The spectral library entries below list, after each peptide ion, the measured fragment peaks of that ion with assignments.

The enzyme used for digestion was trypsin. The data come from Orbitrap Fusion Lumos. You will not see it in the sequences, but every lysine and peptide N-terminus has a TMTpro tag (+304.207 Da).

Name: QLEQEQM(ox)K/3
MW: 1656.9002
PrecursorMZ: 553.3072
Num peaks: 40
195.08 115
226.82 224
240.10 184 int(EQ-H2O)
241.08 98
258.11 144 int(EQ)
259.07 58
267.68 128
305.22 114 tag ion
323.20 93
338.20 61
351.13 59
352.11 58
354.71 106
356.07 63
369.14 69
378.72 84
388.29 170
405.28 102 a1
432.27 102
433.27 999 b1
434.23 63
450.32 104
451.32 816 y1
518.36 107 a2
529.33 61 b2-NH3
533.35 60
534.36 350 y2-CH4SO
545.36 82
546.36 726 b2
598.36 250 y2
645.39 130
647.41 138 a3
662.41 106 y3-CH4SO
674.39 93
675.40 790 b3
709.39 78 y3-NH3
726.42 60 y3
791.46 63 y4-CH4SO
803.46 289 b4
932.50 120 b5
Estimated probability: 99%